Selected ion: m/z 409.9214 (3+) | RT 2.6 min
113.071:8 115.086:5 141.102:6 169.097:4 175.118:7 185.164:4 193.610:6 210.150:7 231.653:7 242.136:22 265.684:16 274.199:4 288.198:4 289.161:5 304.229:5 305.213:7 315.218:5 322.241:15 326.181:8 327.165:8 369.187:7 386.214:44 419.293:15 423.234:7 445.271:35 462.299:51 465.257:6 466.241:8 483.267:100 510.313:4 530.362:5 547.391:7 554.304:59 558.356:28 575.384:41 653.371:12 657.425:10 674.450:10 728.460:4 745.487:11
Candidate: [+304.2071]-R[+0.9840]IVAPPGGR
Reliability: 90%
Mass error: +0.3 ppm
Share of listed intensity explained: 75%
Cleavages seen: 7 of 8
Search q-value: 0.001
Observed mass: 1226.742 Da
Order not fixed by the main ion series: none
Annotated peaks:
113.071 8 n/a
115.086 5 n/a
141.102 6 internal AP-CO
169.097 4 internal AP
175.118 7 y1
185.164 4 n/a
193.610 6 y4^2+
210.150 7 n/a
231.653 7 b1^2+
242.136 22 y5^2+
265.684 16 n/a
274.199 4 n/a
288.198 4 b2^2+
289.161 5 y3
304.229 5 n/a
305.213 7 intact tag
315.218 5 n/a
322.241 15 n/a
326.181 8 n/a
327.165 8 n/a
369.187 7 y4-NH3
386.214 44 y4
419.293 15 n/a
423.234 7 n/a
445.271 35 n/a
462.299 51 b1
465.257 6 n/a
466.241 8 y5-NH3
483.267 100 y5
510.313 4 n/a
530.362 5 n/a
547.391 7 a2
554.304 59 y6
558.356 28 b2-NH3
575.384 41 b2
653.371 12 y7
657.425 10 b3-NH3
674.450 10 b3
728.460 4 b4-NH3
745.487 11 b4

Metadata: Derived from Homo sapiens. Sample conditions: run type: fraction series; material: spinal cord tissue; extract: high-pH reversed-phase peptide fraction; fraction: 86. The proteins had been digested by trypsin. Instrument = Orbitrap Astral; fragmentation = HCD.